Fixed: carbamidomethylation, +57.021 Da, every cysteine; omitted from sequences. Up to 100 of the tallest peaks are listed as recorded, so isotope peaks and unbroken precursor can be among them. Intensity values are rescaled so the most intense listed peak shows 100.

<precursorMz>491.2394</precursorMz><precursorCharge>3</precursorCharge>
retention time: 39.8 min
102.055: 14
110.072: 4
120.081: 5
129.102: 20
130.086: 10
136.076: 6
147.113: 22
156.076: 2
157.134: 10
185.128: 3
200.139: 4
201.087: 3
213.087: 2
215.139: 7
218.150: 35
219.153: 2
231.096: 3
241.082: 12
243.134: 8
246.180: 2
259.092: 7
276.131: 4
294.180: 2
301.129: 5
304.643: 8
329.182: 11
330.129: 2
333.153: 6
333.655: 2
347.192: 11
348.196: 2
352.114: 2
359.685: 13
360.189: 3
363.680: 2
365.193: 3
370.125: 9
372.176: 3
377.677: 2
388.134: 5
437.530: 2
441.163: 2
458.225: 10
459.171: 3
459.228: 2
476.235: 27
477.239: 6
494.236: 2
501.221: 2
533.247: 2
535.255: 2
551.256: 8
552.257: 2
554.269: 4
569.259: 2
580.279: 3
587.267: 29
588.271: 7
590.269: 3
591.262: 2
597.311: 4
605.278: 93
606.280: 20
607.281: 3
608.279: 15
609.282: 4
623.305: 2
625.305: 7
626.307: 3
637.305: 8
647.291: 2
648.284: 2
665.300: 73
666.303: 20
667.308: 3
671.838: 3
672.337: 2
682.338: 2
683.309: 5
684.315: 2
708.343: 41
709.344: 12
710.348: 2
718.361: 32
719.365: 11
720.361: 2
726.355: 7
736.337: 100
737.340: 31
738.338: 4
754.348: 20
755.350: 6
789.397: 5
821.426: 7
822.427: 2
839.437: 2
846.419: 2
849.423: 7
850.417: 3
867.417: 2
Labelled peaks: 147.113 y_1; 218.150 y_2; 347.192 y_3; 476.235 y_4; 605.278 y_5; 718.361 y_6; 359.685 y_6++; 789.397 y_7; 846.419 y_8; 623.305 y_12++; 671.838 y_13++; 683.309 b_7; 754.348 b_8; 377.677 b_8++; 129.102 y_1-H2O; 130.086 y_1-NH3; 200.139 y_2-H2O; 329.182 y_3-H2O; 458.225 y_4-H2O; 587.267 y_5-H2O; 365.193 b_3-H2O; 494.236 b_4-H2O; 551.256 b_5-H2O; 276.131 b_5-H2O++; 608.279 b_6-H2O; 304.643 b_6-H2O++; 665.300 b_7-H2O; 333.153 b_7-H2O++; 736.337 b_8-H2O; 849.423 b_9-H2O; 102.055 a_1; 726.355 a_8; 157.134 int. AI-CO; 185.128 int. AI; 201.087 int. EA; 215.139 int. IE-CO; 231.096 int. EE-CO; 241.082 int. EE-H2O; 243.134 int. IE; 259.092 int. EE; 330.129 int. EEA; 370.125 int. EEE-H2O; 372.176 int. IEE; 388.134 int. EEE; 459.171 int. EEEA; 501.221 int. IEEE; 554.269 int. PREGGG; 219.153 y_2 13C; 333.655 b_7-H2O++ 13C; 348.196 y_3 13C; 360.189 y_6++ 13C; 459.228 y_4-H2O 13C; 477.239 y_4 13C; 552.257 b_5-H2O 13C; 588.271 y_5-H2O 13C; 606.280 y_5 13C; 607.281 y_5 13C2; 609.282 b_6-H2O 13C; 666.303 b_7-H2O 13C; 667.308 b_7-H2O 13C2; 672.337 y_13++ 13C; 684.315 b_7 13C; 719.365 y_6 13C; 737.340 b_8-H2O 13C; 738.338 b_8-H2O 13C2; 755.350 b_8 13C
Best match: EPREGGGAIEEEAK
Match confidence: almost certain, 99%
PTMs: none
Molecular formula: C60H98N18O25
Theoretical neutral mass: 1470.6951 Da
Precursor mass error: +0.9 ppm
Intensity explained: 85%
Bond coverage: 10 of 13
From protein: SWI/SNF complex subunit SMARCC2 (SMARCC2, Q8TAQ2)
Observed mass: 1470.696 Da

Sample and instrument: Organism of origin: Homo sapiens. Experimental condition: material: colorectal tissue, microdissected cells (FFPE); clinical group: adenoma. Enzyme: trypsin. The spectra were recorded with HCD fragmentation.